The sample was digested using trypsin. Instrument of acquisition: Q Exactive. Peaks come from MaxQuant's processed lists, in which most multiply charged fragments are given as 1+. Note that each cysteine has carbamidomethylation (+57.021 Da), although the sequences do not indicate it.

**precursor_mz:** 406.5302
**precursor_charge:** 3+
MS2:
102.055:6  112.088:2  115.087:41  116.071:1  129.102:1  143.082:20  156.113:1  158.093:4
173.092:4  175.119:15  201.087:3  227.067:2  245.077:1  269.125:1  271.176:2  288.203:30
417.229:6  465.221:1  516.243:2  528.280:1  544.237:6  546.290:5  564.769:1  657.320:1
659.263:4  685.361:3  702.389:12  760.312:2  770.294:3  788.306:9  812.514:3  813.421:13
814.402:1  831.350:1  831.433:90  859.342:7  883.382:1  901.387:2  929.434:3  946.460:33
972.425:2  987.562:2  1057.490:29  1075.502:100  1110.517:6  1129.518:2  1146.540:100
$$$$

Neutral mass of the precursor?
1216.569 Da, which is the difference m/z − 1.00728 multiplied by 3.

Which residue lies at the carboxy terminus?
Arginine, R.

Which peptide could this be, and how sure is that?
AAEDEREELR
Posterior probability: 0.99

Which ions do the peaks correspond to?
102.055: Imm-E | 112.088: Imm-R-NH3 | 115.087: a(2) | 143.082: b(2) | 158.093: y(1)-NH3 | 173.092: internal AE-CO | 175.119: y(1) | 201.087: internal AE | 227.067: internal ED-H2O | 245.077: internal ED | 271.176: y(2)-NH3 | 288.203: y(2) | 465.221: y(7)-NH3(2+) | 528.280: y(4)-H2O | 544.237: internal EREE | 546.290: y(4) | 564.769: y(9)-H2O(2+) | 685.361: y(5)-NH3 | 702.389: y(5) | 813.421: y(6)-H2O | 814.402: y(6)-NH3 | 831.433: y(6) | 929.434: y(7)-NH3 | 946.460: y(7) | 1057.490: y(8)-H2O | 1075.502: y(8) | 1129.518: y(9)-NH3 | 1146.540: y(9)

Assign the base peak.
The signal at m/z 1146.540 is annotated y(9): the last 9 residues (AEDEREELR), charge 1+.